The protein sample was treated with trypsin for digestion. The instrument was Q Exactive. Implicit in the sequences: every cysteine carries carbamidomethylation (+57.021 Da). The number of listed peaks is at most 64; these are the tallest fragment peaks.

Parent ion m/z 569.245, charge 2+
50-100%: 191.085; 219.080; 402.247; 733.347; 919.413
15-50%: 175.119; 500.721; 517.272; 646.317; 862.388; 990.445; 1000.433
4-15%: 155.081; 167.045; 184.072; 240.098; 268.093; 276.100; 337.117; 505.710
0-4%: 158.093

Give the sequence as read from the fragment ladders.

With m/z 569.245 and charge 2+, the precursor has a neutral mass of 1136.475 Da.

Starting from water plus a proton (19.018), the y series reads from the C-terminus:
y1 175.119: +156.101 = R
y3 402.247: +227.128 = a gap that could be A + R, or L/I + N, or Q + V
y4 517.272: +115.025 = D
y5 646.317: +129.045 = E
y6 733.347: +87.030 = S
y7 862.388: +129.041 = E
y8 919.413: +57.025 = G
y9 990.445: +71.032 = A
Between the last y ion and the whole peptide (MH+): 147.04 = M(+15.99)

Beginning at a proton (1.007), read the b ions from the N-terminus:
b2 219.080: +218.073 = a gap that could be A + M(+15.99), or M + S
b3 276.100: +57.020 = G

Putting the steps together: M(ox)AGESED[gap 227.128]R. This is not a full sequence.

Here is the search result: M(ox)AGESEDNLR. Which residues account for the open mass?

227.128 = NL (calculated 227.127)
Peptide mass: 1136.477 Da (calculated).

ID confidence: confident
Fragment assignments:
ion	m/z
b2-CH4SO	155.081
y1-NH3	158.093
y1	175.119
a2	191.085
b2	219.080
b3	276.100
y3	402.247
y4	517.272
y5	646.317
y6	733.347
y7	862.388
y8	919.413
y9	990.445